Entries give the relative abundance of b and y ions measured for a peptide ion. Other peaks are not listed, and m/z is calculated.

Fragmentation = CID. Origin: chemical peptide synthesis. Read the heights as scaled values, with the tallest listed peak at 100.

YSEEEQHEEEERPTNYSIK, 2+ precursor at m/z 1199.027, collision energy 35
'347.229','4' "y3";'510.292','7' "y4";'624.335','3' "y5";'638.230','3' "b5";
'683.336','1' "y11 2+";'725.383','2' "y6";'747.857','4' "y12 2+";'766.289','3' "b6";
'788.313','2' "b12 2+";'816.387','8' "y13 2+";'822.436','29' "y7";'836.840','2' "b13 2+";
'880.416','14' "y14 2+";'887.364','5' "b14 2+";'903.348','30' "b7";'944.385','35' "b15 2+";
'944.937','13' "y15 2+";'978.537','48' "y8";'1009.458','36' "y16 2+";'1025.917','35' "b16 2+";
'1032.391','43' "b8";'1069.433','70' "b17 2+";'1073.980','12' "y17 2+";'1107.579','50' "y9";
'1117.496','100' "y18 2+";'1125.975','90' "b18 2+";'1161.433','36' "b9";'1236.622','28' "y10";
'1290.476','33' "b10";'1365.664','40' "y11";'1419.518','41' "b11";'1494.707','27' "y12";
'1575.619','35' "b12";'1631.766','34' "y13";'1759.825','5' "y14";'1887.763','7' "b15";
'1888.867','8' "y15"

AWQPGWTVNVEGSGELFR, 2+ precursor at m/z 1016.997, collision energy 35
'386.182','4' "b3";'435.271','2' "y3";'621.336','4' "y5";'708.367','3' "y6";
'726.336','7' "b6";'765.389','11' "y7";'824.410','100' "y15 2+";'827.383','3' "b7";
'888.439','25' "y16 2+";'894.432','14' "y8";'926.452','5' "b8";'981.479','1' "y17 2+";
'993.500','5' "y9";'1107.543','18' "y10";'1139.563','5' "b10";'1206.611','8' "y11";
'1268.606','4' "b11";'1307.659','23' "y12";'1412.659','1' "b13";'1493.738','3' "y13";
'1550.760','2' "y14";'1598.723','1' "b15";'1647.812','47' "y15"

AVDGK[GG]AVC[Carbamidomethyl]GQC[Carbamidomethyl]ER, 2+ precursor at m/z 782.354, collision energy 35
'286.140','1' "b3";'304.162','4' "y2";'464.192','19' "y3";'486.732','12' "b9 2+";
'585.299','35' "b5";'592.251','6' "y4";'611.277','10' "y9 2+";'630.777','4' "b11 2+";
'639.788','63' "y10 2+";'649.272','54' "y5";'656.336','17' "b6";'697.301','62' "y11 2+";
'746.835','9' "y12 2+";'755.405','56' "b7";'809.303','100' "y6";'908.371','49' "y7";
'915.435','21' "b8";'972.457','3' "b9";'979.408','66' "y8";'1100.515','10' "b10";
'1221.546','2' "y9";'1260.546','3' "b11";'1278.568','2' "y10";'1389.589','4' "b12";
'1393.595','2' "y11"

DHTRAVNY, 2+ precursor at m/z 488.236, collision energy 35
'182.081','3' "y1";'253.093','19' "b2";'296.124','18' "y2";'340.677','5' "b6 2+";
'354.141','5' "b3";'362.193','2' "y6 2+";'395.193','6' "y3";'397.699','100' "b7 2+";
'430.722','26' "y7 2+";'466.230','31' "y4";'510.242','4' "b4";'581.279','5' "b5";
'622.331','5' "y5";'680.347','36' "b6";'723.378','32' "y6";'794.390','10' "b7"

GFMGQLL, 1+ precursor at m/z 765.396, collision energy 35
'245.186','1' "y2";'336.138','2' "b3";'373.245','3' "y3";'393.159','2' "b4";
'430.266','11' "y4";'521.218','22' "b5";'561.307','22' "y5";'634.302','100' "b6"

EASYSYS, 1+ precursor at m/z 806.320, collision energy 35
'269.113','3' "y2";'288.119','5' "b3";'356.145','5' "y3";'451.182','16' "b4";
'519.209','16' "y4";'538.214','32' "b5";'606.241','20' "y5";'677.278','3' "y6";
'701.278','100' "b6"

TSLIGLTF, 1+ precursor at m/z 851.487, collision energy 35
'267.134','4' "y2";'302.171','4' "b3";'380.218','2' "y3";'415.255','7' "b4";
'437.239','8' "y4";'472.277','15' "b5";'550.324','19' "y5";'585.361','61' "b6";
'663.408','14' "y6";'686.408','100' "b7";'750.440','2' "y7"

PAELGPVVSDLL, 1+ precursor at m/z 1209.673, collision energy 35
'411.224','8' "b4";'468.245','1' "b5";'546.313','2' "y5";'664.366','34' "b7";
'742.435','34' "y7";'763.435','84' "b8";'799.456','37' "y8";'850.467','22' "b9";
'912.540','38' "y9";'965.494','76' "b10";'1041.583','19' "y10";'1078.578','100' "b11";
'1112.620','5' "y11"

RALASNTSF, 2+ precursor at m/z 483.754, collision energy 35
'166.086','57' "y1";'206.637','1' "b4 2+";'228.146','1' "b2";'253.118','34' "y2";
'341.230','7' "b3";'354.166','6' "y3";'357.698','13' "b7 2+";'401.214','57' "b8 2+";
'412.267','15' "b4";'468.209','17' "y4";'499.299','7' "b5";'555.241','8' "y5";
'613.342','9' "b6";'626.278','7' "y6";'714.389','49' "b7";'739.362','2' "y7";
'801.421','100' "b8"

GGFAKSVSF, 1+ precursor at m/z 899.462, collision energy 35
'262.119','5' "b3";'333.156','20' "b4";'461.251','21' "b5";'548.283','31' "b6";
'567.314','18' "y5";'638.351','11' "y6";'647.351','100' "b7";'734.383','62' "b8";
'785.419','4' "y7"

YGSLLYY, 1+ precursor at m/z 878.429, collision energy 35
'308.124','5' "b3";'345.145','8' "y2";'421.208','8' "b4";'458.229','6' "y3";
'534.292','62' "b5";'571.313','1' "y4";'658.345','1' "y5";'697.356','100' "b6";
'715.366','5' "y6"